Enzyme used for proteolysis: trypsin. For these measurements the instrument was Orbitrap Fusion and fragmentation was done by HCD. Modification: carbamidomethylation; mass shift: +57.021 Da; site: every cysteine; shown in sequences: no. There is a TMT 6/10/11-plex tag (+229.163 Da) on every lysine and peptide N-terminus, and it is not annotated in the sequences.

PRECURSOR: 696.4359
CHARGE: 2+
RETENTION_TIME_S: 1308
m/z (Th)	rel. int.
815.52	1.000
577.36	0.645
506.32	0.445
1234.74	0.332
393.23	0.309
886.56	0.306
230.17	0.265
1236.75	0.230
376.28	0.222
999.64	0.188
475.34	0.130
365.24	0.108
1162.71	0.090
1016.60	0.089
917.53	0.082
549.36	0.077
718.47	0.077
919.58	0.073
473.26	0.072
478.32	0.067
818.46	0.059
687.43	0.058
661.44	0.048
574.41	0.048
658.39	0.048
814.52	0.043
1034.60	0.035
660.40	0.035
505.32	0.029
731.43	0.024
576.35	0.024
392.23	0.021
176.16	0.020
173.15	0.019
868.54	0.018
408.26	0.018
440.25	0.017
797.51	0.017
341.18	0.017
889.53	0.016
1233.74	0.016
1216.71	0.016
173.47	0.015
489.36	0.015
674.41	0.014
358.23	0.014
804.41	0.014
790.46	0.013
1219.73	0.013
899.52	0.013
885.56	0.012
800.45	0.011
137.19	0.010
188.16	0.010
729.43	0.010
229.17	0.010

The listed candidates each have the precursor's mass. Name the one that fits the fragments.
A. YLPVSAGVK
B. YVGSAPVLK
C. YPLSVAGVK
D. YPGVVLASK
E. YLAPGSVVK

The peptide is YLAPGSVVK (E). b and y ions matched: 8 for A, 5 for B, 6 for C, 4 for D and 17 for E.

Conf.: 0.99
Peak assignments: 376.28 y1+ +K | 475.34 y2+ +V | 574.41 y3+ +V | 661.44 y4+ +S | 718.47 y5+ +G | 815.52 y6+ +P | 408.26 y6++ | 886.56 y7+ +A | 999.64 y8+ +L | 393.23 b1+ +Y | 506.32 b2+ +L | 577.36 b3+ +A | 674.41 b4+ +P | 731.43 b5+ +G | 818.46 b6+ +S | 917.53 b7+ +V | 1016.60 b8+ +V | 797.51 y6-H2O+ | 868.54 y7-H2O+ | 800.45 b6-H2O+ | 899.52 b7-H2O+ | 365.24 a1+ | 478.32 a2+ | 549.36 a3+ | 790.46 a6+ | 889.53 a7+ | 687.43 p-H2O++ | 341.18 PGSV internal | 440.25 PGSVV internal | 230.17 intact tag